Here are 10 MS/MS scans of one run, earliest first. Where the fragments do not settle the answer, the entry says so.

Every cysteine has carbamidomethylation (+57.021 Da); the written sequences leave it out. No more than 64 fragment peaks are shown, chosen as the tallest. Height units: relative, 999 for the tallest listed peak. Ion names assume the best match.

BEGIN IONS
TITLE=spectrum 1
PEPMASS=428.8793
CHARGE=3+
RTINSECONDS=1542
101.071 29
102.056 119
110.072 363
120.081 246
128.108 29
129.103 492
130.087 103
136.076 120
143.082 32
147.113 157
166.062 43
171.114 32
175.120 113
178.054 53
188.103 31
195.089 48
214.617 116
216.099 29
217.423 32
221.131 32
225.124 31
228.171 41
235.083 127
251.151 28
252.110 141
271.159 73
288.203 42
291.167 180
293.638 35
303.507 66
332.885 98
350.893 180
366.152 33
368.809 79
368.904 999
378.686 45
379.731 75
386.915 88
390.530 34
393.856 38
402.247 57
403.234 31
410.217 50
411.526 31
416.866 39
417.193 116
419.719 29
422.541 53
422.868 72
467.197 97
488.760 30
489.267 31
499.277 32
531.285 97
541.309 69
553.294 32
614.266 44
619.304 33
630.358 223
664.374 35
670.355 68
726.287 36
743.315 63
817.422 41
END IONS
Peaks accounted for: {"147.11": "y1 +K", "291.17": "y3 +GS", "214.62": "y4^2 +H", "541.31": "y5 +I", "271.16": "y5^2", "670.36": "y6 +E", "817.42": "y7 +F", "390.53": "y10^3 +HNT", "252.11": "b2 +NH", "366.15": "b3 +N", "467.20": "b4 +T", "614.27": "b5 +F", "743.32": "b6 +E", "129.10": "y1-18", "130.09": "y1-17", "410.22": "y4-18", "235.08": "b2-17", "726.29": "b6-17", "422.54": "precursor-18^3", "422.87": "precursor-17^3", "102.06": "immonium E", "110.07": "immonium H", "120.08": "immonium F"}
ID: NHNTFEIHGSK with an M+1 precursor
Probability: 0.99
Mods: none
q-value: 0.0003
Residues whose order the peaks leave open: G9-S10

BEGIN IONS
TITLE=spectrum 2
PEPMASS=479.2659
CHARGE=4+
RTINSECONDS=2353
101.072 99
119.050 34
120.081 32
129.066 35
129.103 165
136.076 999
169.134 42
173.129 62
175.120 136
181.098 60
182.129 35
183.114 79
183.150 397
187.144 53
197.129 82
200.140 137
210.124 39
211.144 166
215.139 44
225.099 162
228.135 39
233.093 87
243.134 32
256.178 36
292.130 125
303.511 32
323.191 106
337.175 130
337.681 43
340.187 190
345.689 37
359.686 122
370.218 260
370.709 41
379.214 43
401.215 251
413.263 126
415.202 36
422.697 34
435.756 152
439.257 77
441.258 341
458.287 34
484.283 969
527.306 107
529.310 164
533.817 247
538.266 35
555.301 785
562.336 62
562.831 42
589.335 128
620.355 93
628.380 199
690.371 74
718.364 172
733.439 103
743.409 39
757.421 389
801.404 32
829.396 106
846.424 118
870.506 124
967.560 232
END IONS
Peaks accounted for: {"175.12": "y1 +R", "401.22": "y3 +PE", "529.31": "y4 +K", "628.38": "y5 +V", "757.42": "y6 +E", "379.21": "y6^2", "870.51": "y7 +I", "435.76": "y7^2", "967.56": "y8 +P", "484.28": "y8^2", "323.19": "y8^3", "533.82": "y9^2 +V", "256.18": "b2 +RV", "370.22": "b4 +GG", "441.26": "b5 +A", "555.30": "b6 +N", "718.36": "b7 +Y", "359.69": "b7^2", "846.42": "b8 +Q", "589.34": "y10-17^2", "120.08": "b2-17^2", "829.40": "b8-17", "415.20": "b8-17^2", "413.26": "a5", "527.31": "a6", "690.37": "a7", "129.07": "int(GA)", "169.13": "int(VP-28)", "183.15": "int(PI-28)", "197.13": "int(VP)", "200.14": "int(QV-28)", "211.14": "int(PI)", "215.14": "int(IE-28)", "228.14": "int(QV)", "243.13": "int(IE)", "292.13": "int(YQ)", "340.19": "int(PIE)", "439.26": "int(VPIE)", "101.07": "immonium Q", "136.08": "immonium Y"}
ID: RVGGANYQVPIEVKPER with an M+2 precursor
Probability: 0.98
Mods: none
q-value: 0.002
Residues whose order the peaks leave open: R1-V2, P15-E16

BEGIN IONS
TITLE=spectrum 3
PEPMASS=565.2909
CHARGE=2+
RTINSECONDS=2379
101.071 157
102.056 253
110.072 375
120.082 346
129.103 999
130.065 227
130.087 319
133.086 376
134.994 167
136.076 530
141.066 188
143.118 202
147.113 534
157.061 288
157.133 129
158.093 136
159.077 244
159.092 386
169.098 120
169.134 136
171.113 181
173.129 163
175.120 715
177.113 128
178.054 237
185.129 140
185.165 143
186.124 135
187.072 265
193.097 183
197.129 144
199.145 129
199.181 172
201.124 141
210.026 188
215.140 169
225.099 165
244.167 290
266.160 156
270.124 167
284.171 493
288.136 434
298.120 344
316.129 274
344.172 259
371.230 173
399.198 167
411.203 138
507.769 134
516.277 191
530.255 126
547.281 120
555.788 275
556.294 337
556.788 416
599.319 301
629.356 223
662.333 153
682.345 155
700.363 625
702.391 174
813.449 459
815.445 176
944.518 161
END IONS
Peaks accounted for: {"147.11": "y1 +K", "284.17": "y2 +H", "399.20": "y3 +D", "599.32": "y5 +TV", "700.36": "y6 +T", "813.45": "y7 +L", "316.13": "b2 +EW", "530.26": "b4 +LT", "129.10": "y1-18", "130.09": "y1-17", "266.16": "y2-18", "682.35": "y6-18", "298.12": "b2-18", "411.20": "b3-18", "102.06": "a1", "288.14": "a2", "555.79": "precursor-18^2", "110.07": "immonium H", "159.09": "immonium W", "556.29": "precursor-18^2 isotope"}
ID: EWLTTVDHK with an M+1 precursor
Probability: 0.99
Mods: none
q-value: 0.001
Residues whose order the peaks leave open: E1-W2, T5-V6

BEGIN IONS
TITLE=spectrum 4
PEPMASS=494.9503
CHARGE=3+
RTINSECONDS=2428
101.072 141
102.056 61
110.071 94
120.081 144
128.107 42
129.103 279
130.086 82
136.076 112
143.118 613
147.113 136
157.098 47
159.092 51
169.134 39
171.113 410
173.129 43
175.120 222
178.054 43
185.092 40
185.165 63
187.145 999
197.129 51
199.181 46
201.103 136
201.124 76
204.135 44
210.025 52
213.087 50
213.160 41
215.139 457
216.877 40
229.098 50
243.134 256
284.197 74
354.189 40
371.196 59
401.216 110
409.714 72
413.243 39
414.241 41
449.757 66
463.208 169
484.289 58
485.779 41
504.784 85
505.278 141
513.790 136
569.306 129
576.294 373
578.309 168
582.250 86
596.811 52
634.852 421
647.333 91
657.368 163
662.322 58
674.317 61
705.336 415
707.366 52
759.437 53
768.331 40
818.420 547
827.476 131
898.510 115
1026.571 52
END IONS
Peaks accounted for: nothing assigned
ID: unassigned

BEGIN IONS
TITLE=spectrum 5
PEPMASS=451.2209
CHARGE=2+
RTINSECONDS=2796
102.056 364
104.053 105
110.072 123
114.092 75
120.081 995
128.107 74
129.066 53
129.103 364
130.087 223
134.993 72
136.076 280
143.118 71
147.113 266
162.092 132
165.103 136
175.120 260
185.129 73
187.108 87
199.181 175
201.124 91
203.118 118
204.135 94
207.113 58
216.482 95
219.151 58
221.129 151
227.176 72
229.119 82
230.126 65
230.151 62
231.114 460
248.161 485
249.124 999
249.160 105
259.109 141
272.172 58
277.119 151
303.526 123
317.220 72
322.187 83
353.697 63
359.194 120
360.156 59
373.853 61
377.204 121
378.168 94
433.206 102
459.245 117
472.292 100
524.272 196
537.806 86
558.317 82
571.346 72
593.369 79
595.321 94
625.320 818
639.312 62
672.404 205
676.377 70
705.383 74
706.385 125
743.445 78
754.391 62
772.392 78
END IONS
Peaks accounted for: {"147.11": "y1 +K", "248.16": "y2 +T", "377.20": "y3 +E", "524.27": "y4 +F", "625.32": "y5 +T", "772.39": "y6 +F", "277.12": "b2 +[Acetyl]-SF", "378.17": "b3 +T", "129.10": "y1-18", "130.09": "y1-17", "230.15": "y2-18", "359.19": "y3-18", "259.11": "b2-18", "360.16": "b3-18", "102.06": "a1", "249.12": "a2", "120.08": "immonium F"}
ID: [Acetyl]-SFTFETK
Probability: 0.90
Mods: acetylation on the N-terminus
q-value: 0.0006
Residues whose order the peaks leave open: none

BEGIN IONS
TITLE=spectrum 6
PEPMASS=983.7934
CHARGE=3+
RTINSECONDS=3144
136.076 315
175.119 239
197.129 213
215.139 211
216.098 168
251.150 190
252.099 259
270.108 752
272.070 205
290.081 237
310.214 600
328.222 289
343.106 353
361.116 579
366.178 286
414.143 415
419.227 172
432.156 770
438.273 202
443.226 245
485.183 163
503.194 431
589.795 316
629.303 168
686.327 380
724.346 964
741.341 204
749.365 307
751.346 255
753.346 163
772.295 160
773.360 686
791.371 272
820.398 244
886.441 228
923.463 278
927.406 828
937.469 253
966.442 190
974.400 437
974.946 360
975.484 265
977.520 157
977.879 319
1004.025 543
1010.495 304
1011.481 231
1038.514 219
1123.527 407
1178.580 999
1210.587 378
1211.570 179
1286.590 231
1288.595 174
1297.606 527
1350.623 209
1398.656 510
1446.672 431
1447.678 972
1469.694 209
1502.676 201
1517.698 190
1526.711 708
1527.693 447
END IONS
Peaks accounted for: {"175.12": "y1 +R", "753.35": "y6", "923.46": "y8 +GL", "1010.50": "y9 +S", "1178.58": "y11 +PA", "589.80": "y11^2", "1350.62": "y13 +GD", "1447.68": "y14 +P", "724.35": "y14^2", "1011.48": "y19^2", "251.15": "b2 +HL", "366.18": "b3 +D", "741.34": "b6 +PMF", "927.41": "b8 +GE", "1123.53": "b10 +PV", "1286.59": "b11 +Y", "751.35": "b13^2 +NT", "216.10": "int(ASG)", "270.11": "int(PGD)", "136.08": "immonium Y"}
ID: HLDPMFGEPVYNTPGDPASGLNYEATR with an M+1 precursor
Probability: 0.99
Mods: none
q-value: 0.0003
Residues whose order the peaks leave open: H1-L2, P4-F6, G7-E8, P9-V10, N12-T13, G15-D16, P17-A18, G20-L21, N22-T26

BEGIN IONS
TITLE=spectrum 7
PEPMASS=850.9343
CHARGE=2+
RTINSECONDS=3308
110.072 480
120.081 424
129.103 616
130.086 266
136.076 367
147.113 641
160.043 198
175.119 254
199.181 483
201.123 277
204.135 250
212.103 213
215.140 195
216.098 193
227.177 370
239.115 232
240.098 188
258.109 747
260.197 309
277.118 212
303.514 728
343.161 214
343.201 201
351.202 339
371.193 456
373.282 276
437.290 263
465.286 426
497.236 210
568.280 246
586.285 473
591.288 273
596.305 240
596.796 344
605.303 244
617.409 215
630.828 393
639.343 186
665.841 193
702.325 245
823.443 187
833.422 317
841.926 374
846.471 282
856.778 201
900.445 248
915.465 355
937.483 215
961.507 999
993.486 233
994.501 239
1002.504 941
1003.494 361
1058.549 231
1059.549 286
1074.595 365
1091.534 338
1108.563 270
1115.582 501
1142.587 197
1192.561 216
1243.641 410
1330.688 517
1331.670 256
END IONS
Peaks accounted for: {"147.11": "y1 +K", "204.14": "y2 +G", "351.20": "y3 +F", "915.47": "y9", "1002.50": "y10 +S", "1115.58": "y11 +I", "1243.64": "y13 +GA", "1330.69": "y14 +S", "665.84": "y14^2", "258.11": "b3 +[Acetyl]-SAG", "371.19": "b4 +L", "586.29": "b7 +SGA", "900.45": "b11", "129.10": "y1-18", "130.09": "y1-17", "240.10": "b3-18", "497.24": "b6-18", "568.28": "b7-18", "343.20": "a4", "841.93": "precursor-18^2", "216.10": "int(SGA)", "110.07": "immonium H", "120.08": "immonium F"}
ID: [Acetyl]-SAGLSGAISGGAEHLFGK
Probability: 0.80

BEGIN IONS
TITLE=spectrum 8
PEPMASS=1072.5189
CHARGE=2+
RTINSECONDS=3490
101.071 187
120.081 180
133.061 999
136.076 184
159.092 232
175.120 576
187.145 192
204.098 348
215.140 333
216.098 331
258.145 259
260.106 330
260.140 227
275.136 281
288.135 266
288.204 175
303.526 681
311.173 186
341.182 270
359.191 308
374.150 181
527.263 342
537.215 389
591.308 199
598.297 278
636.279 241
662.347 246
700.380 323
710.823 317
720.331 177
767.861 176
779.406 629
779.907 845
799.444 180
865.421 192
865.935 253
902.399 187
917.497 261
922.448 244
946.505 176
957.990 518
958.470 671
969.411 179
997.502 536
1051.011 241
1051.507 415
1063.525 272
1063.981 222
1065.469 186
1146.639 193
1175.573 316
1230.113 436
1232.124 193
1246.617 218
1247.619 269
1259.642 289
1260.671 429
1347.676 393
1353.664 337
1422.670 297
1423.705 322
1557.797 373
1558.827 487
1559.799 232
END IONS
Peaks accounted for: {"175.12": "y1 +R", "591.31": "y5", "662.35": "y6 +A", "997.50": "y9 +STF", "1353.66": "y12 +DQL", "216.10": "b2 +NT", "311.17": "b3-18", "101.07": "immonium Q", "120.08": "immonium F"}
ID: NTIN[Deamidated]TM[Oxidation]VDQLSTFASEVTR
Probability: 0.70
Competing matches: NTINTM[Oxidation]VDQLSTFASEVTR with an M+1 precursor (prob. 0.10)
The extra dalton could be deamidation or an isotope peak.

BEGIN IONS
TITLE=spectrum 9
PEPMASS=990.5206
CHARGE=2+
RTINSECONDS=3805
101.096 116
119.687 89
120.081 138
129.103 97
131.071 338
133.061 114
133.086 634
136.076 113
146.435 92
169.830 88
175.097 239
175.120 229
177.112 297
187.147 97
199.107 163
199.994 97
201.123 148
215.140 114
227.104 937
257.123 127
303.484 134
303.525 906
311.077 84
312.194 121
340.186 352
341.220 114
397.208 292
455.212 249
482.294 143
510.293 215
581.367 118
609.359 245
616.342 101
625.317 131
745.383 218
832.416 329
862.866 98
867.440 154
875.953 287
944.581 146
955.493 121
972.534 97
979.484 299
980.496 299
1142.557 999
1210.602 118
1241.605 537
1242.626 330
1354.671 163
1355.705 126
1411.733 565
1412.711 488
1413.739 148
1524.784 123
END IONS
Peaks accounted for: {"175.12": "y1 +R", "616.34": "y5", "745.38": "y6 +E", "832.42": "y7 +S", "979.48": "y8 +F", "1142.56": "y9 +Y", "1241.61": "y10 +V", "1411.73": "y12 +GL", "1524.78": "y13 +I", "875.95": "y15^2 +PE", "455.21": "b4", "625.32": "b6 +IG", "867.44": "y15-17^2", "201.12": "a2", "340.19": "int(IPE)", "397.21": "int(PEIG)", "510.29": "int(PEIGL)", "609.36": "int(PEIGLV)", "120.08": "immonium F", "136.08": "immonium Y", "980.50": "y8 isotope"}
ID: DIPEIGLVYFSEQDVVR with an M+1 precursor
Probability: 0.99
Mods: none
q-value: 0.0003
Residues whose order the peaks leave open: D1-I2, P3-E4, Q13-V16

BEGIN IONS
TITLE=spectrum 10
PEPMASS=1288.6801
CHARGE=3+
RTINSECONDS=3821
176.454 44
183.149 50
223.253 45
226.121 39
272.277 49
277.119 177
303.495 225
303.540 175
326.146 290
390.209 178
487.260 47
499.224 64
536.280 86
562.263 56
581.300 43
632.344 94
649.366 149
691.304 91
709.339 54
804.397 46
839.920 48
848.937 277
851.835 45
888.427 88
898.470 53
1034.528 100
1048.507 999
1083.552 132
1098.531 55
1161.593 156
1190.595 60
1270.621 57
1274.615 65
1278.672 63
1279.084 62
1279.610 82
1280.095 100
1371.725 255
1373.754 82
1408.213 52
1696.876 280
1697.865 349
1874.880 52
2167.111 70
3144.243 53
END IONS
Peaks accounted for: {"562.26": "y6", "691.30": "y7 +E", "804.40": "y8 +I", "1048.51": "y10 +PF", "1161.59": "y11 +I", "581.30": "y11^2", "1371.73": "y13 +PI", "1696.88": "y16 +PNN", "848.94": "y16^2", "898.47": "y17^2 +V", "277.12": "b2 +FE", "390.21": "b3 +L", "487.26": "b4 +P", "888.43": "b8", "1098.53": "b10 +PI", "1083.55": "b20^2", "839.92": "y16-18^2", "226.12": "int(PQ)", "326.15": "int(PNN)", "649.37": "int(PNNPII)", "1697.87": "y16 isotope"}
ID: FELPQSGEPIKVDQN[Deamidated]GVLNVPNNPIIPFIEGDGTGR with an M+2 precursor
Probability: 0.50
Competing matches: FELPQSGEPIKVDQNGVLNVPNNPIIPFIEGDGTGR with an M+3 precursor (prob. 0.30); FELPQSGEPIKVDQNGVLN[Deamidated]VPNNPIIPFIEGDGTGR with an M+2 precursor (prob. 0.05)
The extra dalton could be deamidation or an isotope peak.

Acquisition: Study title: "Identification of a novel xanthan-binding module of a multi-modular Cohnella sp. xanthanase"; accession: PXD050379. Sample source (organism): Cohnella sp. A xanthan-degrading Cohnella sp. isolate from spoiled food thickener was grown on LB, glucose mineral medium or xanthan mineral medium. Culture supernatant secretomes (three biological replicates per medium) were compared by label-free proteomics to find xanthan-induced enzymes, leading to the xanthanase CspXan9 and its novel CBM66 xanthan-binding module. The digest was prepared with trypsin. The instrument in this experiment was Q Exactive HF; ions were fragmented by HCD.